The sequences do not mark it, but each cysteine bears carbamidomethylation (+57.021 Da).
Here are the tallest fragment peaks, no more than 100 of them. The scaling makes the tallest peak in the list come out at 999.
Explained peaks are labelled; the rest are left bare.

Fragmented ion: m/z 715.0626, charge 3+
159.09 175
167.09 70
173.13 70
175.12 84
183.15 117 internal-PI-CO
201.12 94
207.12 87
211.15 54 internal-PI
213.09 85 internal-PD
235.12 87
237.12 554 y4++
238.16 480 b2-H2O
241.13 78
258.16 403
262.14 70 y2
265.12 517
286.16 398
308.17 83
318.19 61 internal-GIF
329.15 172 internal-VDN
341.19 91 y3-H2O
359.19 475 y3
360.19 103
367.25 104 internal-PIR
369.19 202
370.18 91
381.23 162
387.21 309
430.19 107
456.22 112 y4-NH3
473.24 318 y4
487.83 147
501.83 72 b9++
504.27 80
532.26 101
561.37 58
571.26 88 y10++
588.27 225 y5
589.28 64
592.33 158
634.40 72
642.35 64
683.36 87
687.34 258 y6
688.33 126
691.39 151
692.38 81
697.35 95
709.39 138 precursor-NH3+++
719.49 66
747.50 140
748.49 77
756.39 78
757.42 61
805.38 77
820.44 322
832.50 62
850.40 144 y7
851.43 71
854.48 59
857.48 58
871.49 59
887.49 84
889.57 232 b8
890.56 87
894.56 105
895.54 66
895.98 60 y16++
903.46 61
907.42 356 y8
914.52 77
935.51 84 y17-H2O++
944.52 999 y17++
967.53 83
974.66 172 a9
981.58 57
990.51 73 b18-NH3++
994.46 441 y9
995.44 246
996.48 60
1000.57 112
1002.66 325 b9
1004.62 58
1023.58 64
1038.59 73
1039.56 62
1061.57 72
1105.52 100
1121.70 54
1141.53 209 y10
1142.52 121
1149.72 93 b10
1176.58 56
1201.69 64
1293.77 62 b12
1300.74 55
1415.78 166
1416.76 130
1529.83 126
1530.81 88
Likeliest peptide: VK[Formyl]PIRPIGIFSGYVDNPDK - 70% or [Formyl]-VKPIRPIGIFSGYVDNPDK - 15%
Protein match: Acyl-coenzyme A synthetase ACSM2A, mitochondrial (ACSM2A, Q08AH3)
Location: 414-432
Species: Homo sapiens
Measured neutral mass: 2142.166 Da

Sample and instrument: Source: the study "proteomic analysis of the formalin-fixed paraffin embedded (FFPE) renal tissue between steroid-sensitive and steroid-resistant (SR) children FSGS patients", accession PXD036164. Sample: Homo sapiens. Pediatric focal segmental glomerulosclerosis patients were compared by steroid response to find proteins and pathways linked to steroid resistance. Formalin-fixed paraffin-embedded renal biopsies from steroid-sensitive and steroid-resistant patients were profiled by label-free LC-MS/MS proteomics. Conditions of this sample: material: kidney biopsy, formalin-fixed paraffin-embedded; clinical group: focal segmental glomerulosclerosis (children). The proteins were cleaved with trypsin. Acquired on Q Exactive HF with HCD.